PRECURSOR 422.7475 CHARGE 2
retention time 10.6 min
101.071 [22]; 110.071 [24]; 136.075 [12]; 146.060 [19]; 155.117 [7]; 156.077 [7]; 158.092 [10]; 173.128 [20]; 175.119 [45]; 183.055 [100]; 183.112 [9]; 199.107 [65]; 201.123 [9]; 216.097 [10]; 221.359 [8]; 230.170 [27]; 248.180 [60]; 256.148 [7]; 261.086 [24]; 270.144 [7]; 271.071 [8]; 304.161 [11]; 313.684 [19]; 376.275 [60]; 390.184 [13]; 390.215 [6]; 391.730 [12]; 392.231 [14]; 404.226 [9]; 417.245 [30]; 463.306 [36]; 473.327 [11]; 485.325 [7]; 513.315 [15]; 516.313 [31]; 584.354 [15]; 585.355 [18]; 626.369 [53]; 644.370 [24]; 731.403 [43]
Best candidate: LSQVIER
P(correct): 0.99
Mods: none | Precursor error: -1.1 ppm | Explained intensity: 29% | Bonds covered: 6 of 6 | Measured neutral mass: 843.480 Da
Labelled peaks: 175.119 y1 | 304.161 y2 | 417.245 y3 | 516.313 y4 | 644.370 y5 | 731.403 y6 | 201.123 b2 | 158.092 y1-NH3 | 313.684 y5-H2O^2 | 183.112 b2-H2O | 173.128 a2 | 101.071 immonium Q

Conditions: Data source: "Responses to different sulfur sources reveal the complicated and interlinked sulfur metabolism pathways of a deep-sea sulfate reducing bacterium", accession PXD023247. The origin of the sample is Oceanidesulfovibrio marinus. Sample conditions: run type: fraction series; strain: CS1; material: cells. Protein digestion was performed with trypsin. The peptide ions were fragmented by HCD; the mass spectrometer was Q Exactive Plus.